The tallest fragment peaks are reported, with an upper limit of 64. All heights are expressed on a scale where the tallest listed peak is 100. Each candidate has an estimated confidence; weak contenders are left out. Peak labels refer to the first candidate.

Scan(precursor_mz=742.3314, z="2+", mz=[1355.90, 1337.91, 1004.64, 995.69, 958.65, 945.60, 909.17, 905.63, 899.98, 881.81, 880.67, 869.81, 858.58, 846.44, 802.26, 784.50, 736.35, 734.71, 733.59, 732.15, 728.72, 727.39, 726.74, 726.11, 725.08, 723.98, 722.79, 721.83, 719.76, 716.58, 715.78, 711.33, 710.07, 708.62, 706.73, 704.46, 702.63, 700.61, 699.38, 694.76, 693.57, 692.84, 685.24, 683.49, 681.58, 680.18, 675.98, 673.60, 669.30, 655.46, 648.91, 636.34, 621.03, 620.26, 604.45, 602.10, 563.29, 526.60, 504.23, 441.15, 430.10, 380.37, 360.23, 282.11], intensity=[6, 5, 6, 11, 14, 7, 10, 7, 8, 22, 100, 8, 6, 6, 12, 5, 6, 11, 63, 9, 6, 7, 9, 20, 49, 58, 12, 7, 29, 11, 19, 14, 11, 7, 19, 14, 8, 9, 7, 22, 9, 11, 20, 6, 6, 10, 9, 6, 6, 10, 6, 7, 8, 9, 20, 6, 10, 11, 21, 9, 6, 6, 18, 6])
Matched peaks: 526.60 y4, 655.46 y5, 880.67 y7, 441.15 y7++, 995.69 y8, 685.24 y11++, 360.23 b3, 604.45 b5, 958.65 b8, 1337.91 b11, 683.49 b6-H2O, 733.59 precursor-H2O++, 881.81 y7 13C
Peptide: DEDEDPKEHLEK
Probability: 99%
PTMs: none | Formula: C61H94N16O27 | Calculated mass: 1482.6474 Da | Precursor mass error: +0.5 ppm | Share of listed intensity explained: 35% | Cleavages seen: 7 of 11 | Order taken from the database: E2-D3, P6-K7, H9-E11

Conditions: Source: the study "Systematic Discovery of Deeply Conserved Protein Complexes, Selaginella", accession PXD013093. Sample: Selaginella moellendorffii. Experimental condition: run type: fraction series; material: green tissue; extract: native protein extract, size exclusion chromatography; fraction: SEC fraction 30. The protein sample was treated with trypsin for digestion. Note that the instrument was Orbitrap Fusion Lumos. Expect fragment mass errors of up to 0.5 m/z.